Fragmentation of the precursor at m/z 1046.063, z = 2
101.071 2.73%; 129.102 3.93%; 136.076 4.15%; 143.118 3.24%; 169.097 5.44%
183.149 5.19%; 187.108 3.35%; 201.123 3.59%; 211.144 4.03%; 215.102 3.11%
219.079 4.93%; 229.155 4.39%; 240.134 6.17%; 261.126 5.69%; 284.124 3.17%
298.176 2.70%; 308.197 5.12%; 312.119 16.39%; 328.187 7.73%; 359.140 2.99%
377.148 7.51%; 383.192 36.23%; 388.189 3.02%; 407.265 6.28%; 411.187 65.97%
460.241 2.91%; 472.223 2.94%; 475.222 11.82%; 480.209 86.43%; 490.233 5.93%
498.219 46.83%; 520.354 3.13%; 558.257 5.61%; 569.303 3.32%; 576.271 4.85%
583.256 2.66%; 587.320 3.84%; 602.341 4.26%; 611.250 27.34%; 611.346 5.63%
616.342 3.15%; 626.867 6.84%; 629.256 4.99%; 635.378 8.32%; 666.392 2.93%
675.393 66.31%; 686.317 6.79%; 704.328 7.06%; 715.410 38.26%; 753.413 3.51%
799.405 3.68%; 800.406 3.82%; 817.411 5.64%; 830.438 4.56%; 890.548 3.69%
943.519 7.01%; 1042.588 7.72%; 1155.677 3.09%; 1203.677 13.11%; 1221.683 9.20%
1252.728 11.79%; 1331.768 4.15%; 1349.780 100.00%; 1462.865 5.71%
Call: [Gln->pyro-Glu]-QEAVSMIPPIVLDVRPTDK (very strong)
Modifications: cyclisation to pyroglutamate on the N-terminus
Calculated monoisotopic mass: 2090.1082 Da
Matched intensity: 80%
Source protein: tRNA (cytosine(34)-C(5))-methyltransferase (Nsun2, Q9W4M9)
Taxon: Drosophila melanogaster
Measured neutral mass: 2090.111 Da
Order not fixed by the main ion series: Q1-A3, P16-K19
Annotation: immonium Q = 101.07 | y1-H2O+ = 129.10 | internal VS-H2O = 169.10 | internal IP-CO = 183.15 | internal VS = 187.11 | internal IP = 211.14 | internal DV = 215.10 | internal SM = 219.08 | a3+ = 284.12 | internal IPP = 308.20 | b3+ = 312.12 | internal VLD = 328.19 | a4+ = 383.19 | internal PPIV = 407.27 | b4+ = 411.19 | y4+ = 460.24 | b5-H2O+ = 480.21 | b5+ = 498.22 | b6-H2O+ = 611.25 | y5+ = 616.34 | y11++ = 626.87 | b6+ = 629.26 | internal PPIVLD = 635.38 | y12-H2O++ = 666.39 | y12++ = 675.39 | y6+ = 715.41 | y7+ = 830.44 | y8+ = 943.52 | y9+ = 1042.59 | y10+ = 1155.68 | y11+ = 1252.73 | y12-H2O+ = 1331.77 | y12+ = 1349.78 | y13+ = 1462.87

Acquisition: The specimen is from Drosophila melanogaster. Proteolysis: trypsin. The peptide ions were fragmented by HCD; the mass spectrometer was Q Exactive.